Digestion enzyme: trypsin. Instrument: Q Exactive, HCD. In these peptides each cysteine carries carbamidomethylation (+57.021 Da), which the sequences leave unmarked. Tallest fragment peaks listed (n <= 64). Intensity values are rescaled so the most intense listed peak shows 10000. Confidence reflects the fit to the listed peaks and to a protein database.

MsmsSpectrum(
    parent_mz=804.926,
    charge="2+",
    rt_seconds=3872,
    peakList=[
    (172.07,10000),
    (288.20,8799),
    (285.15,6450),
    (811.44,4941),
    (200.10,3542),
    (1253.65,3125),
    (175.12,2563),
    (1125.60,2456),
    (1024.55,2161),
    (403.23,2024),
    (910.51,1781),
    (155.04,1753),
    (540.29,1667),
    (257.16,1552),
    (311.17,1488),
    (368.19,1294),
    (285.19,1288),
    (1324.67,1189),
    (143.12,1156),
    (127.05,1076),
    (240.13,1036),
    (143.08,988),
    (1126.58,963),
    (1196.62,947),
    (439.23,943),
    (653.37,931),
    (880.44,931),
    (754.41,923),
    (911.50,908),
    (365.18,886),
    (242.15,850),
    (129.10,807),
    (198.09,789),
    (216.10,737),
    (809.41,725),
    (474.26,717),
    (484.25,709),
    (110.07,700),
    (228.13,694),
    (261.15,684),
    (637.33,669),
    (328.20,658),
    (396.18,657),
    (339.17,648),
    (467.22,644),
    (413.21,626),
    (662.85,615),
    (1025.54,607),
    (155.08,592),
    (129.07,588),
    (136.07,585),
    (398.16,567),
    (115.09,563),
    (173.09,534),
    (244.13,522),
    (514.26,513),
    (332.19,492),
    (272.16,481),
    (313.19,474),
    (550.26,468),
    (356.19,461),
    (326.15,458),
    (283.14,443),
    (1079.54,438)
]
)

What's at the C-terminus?
Arginine, symbol R.

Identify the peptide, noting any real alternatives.
GNLAGATNVGTLHDLR
Reliability: firm, 99%

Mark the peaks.
175.12: y1 +R
288.20: y2 +L
403.23: y3 +D
540.29: y4 +H
653.37: y5 +L
754.41: y6 +T
811.44: y7 +G
910.51: y8 +V
1024.55: y9 +N
1125.60: y10 +T
1196.62: y11 +A
1253.65: y12 +G
662.85: y13^2+ +A
172.07: b2 +GN
285.15: b3 +L
356.19: b4 +A
413.21: b5 +G
484.25: b6 +A
155.04: b2-17
339.17: b4-17
396.18: b5-17
467.22: b6-17
257.16: a3
328.20: a4
129.07: internal AG
155.08: internal AT-18
173.09: internal AT
198.09: internal TN-18
200.10: internal AGA
216.10: internal TN
228.13: internal NL
242.15: internal LAG
272.16: internal GTL
313.19: internal LAGA
110.07: immonium H

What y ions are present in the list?
y1, y2, y3, y4, y5, y6, y7, y8, y9, y10, y11, y12 and y13.

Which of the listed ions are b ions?
b2, b3, b4, b5 and b6.

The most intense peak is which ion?
m/z 172.07 is assigned as b2, that is, the first 2 residues (GN), charge 1+.

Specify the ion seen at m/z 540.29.
That's y4 at m/z 540.29, in other words the last 4 residues (HDLR), charge 1+.